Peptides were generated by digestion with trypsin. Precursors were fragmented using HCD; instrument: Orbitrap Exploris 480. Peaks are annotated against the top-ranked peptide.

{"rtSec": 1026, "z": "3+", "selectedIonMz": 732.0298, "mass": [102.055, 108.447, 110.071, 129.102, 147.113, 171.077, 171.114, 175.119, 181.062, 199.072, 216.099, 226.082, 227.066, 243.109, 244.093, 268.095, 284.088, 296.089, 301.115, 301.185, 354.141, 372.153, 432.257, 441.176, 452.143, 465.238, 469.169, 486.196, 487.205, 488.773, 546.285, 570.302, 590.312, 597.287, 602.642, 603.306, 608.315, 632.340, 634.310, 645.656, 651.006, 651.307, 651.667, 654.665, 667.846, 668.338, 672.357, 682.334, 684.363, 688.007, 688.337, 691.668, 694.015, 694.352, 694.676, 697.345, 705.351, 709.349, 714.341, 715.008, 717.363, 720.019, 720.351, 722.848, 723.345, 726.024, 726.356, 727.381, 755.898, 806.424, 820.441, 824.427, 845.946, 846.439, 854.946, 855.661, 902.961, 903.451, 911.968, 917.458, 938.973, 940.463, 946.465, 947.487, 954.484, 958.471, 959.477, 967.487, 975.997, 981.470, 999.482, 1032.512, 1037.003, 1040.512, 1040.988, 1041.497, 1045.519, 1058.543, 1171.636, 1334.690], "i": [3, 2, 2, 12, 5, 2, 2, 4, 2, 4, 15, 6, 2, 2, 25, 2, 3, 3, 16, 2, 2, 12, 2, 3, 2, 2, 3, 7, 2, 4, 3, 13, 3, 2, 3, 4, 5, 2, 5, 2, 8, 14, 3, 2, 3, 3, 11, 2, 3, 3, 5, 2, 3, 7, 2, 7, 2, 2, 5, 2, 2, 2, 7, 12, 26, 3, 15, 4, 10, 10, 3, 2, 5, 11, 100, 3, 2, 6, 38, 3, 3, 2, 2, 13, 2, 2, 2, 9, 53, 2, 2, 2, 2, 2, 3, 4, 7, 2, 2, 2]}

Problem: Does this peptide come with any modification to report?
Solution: No.

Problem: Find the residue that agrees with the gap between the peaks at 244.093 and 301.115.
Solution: With a residue mass of 57.021, glycine (G) matches the gap of 57.022.

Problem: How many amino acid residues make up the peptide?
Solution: 21 residues long.

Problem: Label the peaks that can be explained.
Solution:
imm. E: 102.055
y1: 175.119
a2: 216.099
b2-H2O: 226.082
b2-NH3: 227.066
int(GAN): 243.109
b2: 244.093
b3-NH3: 284.088
b3: 301.115
b4-H2O: 354.141
b4: 372.153
y4: 432.257
b5-NH3: 469.169
b5: 486.196
y9++: 488.773
y10++: 546.285
y20+++: 694.015
parent-H2O+++: 726.024
parent-NH3+++: 726.356
y13++: 727.381
y14++: 755.898
y15++: 806.424
y8: 820.441
y16-H2O++: 845.946
y16-NH3++: 846.439
y16++: 854.946
y17-H2O++: 902.961
y17-NH3++: 903.451
y17++: 911.968
y18-NH3++: 938.973
y18++: 947.487
y19-NH3++: 967.487
y19++: 975.997
y20++: 1040.512

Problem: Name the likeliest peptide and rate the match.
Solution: NEGANPTGSFKDRGMTVGVTR
Reliability: secure, 99%